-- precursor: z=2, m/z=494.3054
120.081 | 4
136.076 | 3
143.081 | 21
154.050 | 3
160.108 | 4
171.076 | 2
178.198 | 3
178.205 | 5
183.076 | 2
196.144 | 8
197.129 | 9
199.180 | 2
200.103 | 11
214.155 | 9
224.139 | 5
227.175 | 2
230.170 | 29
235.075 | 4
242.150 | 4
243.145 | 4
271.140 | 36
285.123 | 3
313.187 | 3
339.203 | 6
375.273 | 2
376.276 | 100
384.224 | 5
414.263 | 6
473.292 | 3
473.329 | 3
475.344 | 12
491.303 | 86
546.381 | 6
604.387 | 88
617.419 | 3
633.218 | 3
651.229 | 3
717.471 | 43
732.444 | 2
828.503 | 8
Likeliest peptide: AAQLLDK[TMT6plex]
Confidence in the match: 0.98
Modifications: a TMT 6/10/11-plex tag on K7 | Formula: C41[13C]4H79N10[15N]O13 | Monoisotopic mass: 986.5963 Da | Share of listed intensity explained: 83% | Backbone bonds with an ion: 5 of 6 | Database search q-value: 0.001 | Protein match: BOS complex subunit NCLN (Ncln, Q8VCM8) | Location: 465-471 | Precursor neutral mass: 986.596 Da
Peak annotations: y1 at 376.276, y3 at 604.387, y2 at 491.303, y4 at 717.471, b3 at 271.140, tag ion at 230.170, b2 at 143.081, internal AQ at 200.103, internal QL-CO at 214.155, y5-NH3 at 828.503, y5-H2O++ at 414.263, b4 at 384.224, internal QL at 242.150, a3 at 243.145, internal AQL at 313.187, y2-H2O at 473.292, internal LL-CO at 199.180, internal LL at 227.175

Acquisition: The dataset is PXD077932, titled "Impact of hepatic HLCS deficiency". Taxon: Mus musculus. Recorded for this sample: run type: fraction series; material: liver; genotype: Hlcs floxed; time: 24 h fasted; tmt mix: eGFP-injected control and iCre-injected Hlcs liver knockout; fraction: 18. Digestion of the proteins employed trypsin. The instrument was Orbitrap Fusion Lumos, and the fragmentation method was HCD.